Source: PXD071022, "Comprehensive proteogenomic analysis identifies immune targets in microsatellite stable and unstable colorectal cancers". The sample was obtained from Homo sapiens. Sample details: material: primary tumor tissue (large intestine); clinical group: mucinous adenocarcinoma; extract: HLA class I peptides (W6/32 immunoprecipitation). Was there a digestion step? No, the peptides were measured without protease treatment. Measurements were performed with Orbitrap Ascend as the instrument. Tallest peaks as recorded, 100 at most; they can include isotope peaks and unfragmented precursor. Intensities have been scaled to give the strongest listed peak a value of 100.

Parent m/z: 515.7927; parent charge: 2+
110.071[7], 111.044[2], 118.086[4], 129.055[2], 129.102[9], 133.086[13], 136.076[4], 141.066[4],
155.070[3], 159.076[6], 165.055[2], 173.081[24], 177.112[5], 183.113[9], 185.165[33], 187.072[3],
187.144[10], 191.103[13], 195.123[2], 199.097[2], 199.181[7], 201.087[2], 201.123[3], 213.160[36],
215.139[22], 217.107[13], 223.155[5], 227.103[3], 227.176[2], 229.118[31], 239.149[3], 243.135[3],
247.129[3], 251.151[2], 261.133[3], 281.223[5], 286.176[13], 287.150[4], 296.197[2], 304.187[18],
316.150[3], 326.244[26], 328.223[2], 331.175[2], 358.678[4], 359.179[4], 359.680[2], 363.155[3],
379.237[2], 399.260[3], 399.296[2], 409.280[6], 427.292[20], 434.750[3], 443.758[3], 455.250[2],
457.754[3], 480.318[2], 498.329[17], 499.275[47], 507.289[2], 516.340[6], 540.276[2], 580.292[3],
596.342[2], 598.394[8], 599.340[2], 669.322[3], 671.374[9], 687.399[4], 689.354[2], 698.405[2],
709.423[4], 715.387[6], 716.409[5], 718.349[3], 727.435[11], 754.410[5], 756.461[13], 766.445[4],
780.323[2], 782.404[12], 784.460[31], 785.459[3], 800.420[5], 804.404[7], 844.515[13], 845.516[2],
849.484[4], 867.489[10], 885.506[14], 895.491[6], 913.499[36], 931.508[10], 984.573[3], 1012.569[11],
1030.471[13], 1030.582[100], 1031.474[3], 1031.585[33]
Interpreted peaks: y1 (118.086), y2 (247.129), y7 (844.515), b2 (187.072), b6 (671.374), b7 (784.460), b8 (913.499), y2-H2O (229.118), y6-H2O (698.405), b5-H2O (540.276), b7-H2O (766.445), b8-H2O (895.491), a2 (159.076), a7 (756.461), a8 (885.506), precursor (1030.582), b7 M+1 (785.459), y7 M+1 (845.516), precursor M+1 (1031.585)
Plausible peptides:
1) GEKKDLLEV (very high)
PTMs: none
Elemental formula: C45H79N11O16
Calculated monoisotopic mass: 1029.5706 Da
Explained intensity: 35%
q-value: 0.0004
Source protein: Leiomodin-1 (LMOD1, P29536)
Protein positions: 490-498
Species: Homo sapiens
Neutral mass: 1029.571 Da
Stretches of unproven order: G1-E2, K3-L6